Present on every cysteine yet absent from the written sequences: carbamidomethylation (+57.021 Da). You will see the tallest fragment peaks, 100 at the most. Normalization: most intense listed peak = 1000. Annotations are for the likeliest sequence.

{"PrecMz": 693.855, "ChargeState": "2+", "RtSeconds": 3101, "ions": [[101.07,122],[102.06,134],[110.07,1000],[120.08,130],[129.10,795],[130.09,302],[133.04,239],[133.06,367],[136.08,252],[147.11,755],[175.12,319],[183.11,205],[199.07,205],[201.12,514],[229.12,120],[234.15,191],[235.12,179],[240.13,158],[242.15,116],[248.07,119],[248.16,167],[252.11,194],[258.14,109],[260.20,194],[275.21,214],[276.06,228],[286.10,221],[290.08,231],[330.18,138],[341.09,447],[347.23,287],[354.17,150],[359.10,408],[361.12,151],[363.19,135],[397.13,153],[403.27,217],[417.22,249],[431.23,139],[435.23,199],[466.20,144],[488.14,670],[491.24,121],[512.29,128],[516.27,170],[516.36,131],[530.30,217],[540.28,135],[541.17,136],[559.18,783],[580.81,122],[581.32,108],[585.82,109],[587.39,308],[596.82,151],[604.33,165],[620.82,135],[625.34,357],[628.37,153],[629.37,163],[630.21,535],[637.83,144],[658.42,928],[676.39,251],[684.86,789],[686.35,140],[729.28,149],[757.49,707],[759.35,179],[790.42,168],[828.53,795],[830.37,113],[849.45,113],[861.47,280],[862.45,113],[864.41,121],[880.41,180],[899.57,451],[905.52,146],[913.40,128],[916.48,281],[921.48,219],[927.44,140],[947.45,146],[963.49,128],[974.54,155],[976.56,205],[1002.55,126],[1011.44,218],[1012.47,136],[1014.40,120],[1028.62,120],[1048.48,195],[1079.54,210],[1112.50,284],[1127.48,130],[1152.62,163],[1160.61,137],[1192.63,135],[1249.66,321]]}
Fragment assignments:
y1 +K 147.11
y2 +K 275.21
y3 +Q 403.27
y5 +AI 587.39
y6 +A 658.42
y7 +V 757.49
y8 +A 828.53
y9 +A 899.57
y10 +E 1028.62
b2 +(pyro)-QS 199.07
b3 +C 359.10
b4 +E 488.14
b5 +A 559.18
b6 +A 630.21
b7 +V 729.28
b11 1112.50
y1-H2O 129.10
y1-NH3 130.09
y11-H2O^2+ 585.82
b3-H2O 341.09
b5-H2O 541.17
AAV internal 242.15
CEA internal 361.12
imm. Q 101.07
imm. E 102.06
imm. C(cam) 133.04
Best match: (pyro)-QSCEAAVAAIQKK
Match probability: 0.99
Competing matches: nothing close
Mods: cyclisation to pyroglutamate on the N-terminus
Chemical formula: C58H99N17O20S
Theoretical neutral mass: 1385.6973 Da
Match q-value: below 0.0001
Neutral mass: 1385.695 Da

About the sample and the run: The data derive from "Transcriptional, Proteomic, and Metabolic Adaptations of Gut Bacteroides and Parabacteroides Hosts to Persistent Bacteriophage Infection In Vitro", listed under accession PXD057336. The study asks how gut Bacteroides and Parabacteroides hosts adapt to persistent phage infection (crAss-like and other phages), allowing phage and host to coexist. Four phage-host pairs were serially co-cultured with phage, or without phage as controls, for 5 days in FAB medium, with 4 biological replicates each. Cell pellets and culture supernatants were collected at mid-log phase on day 5 for proteomics. The peptides result from digestion with trypsin. Spectra were acquired by HCD fragmentation; the instrument was Orbitrap Exploris 480.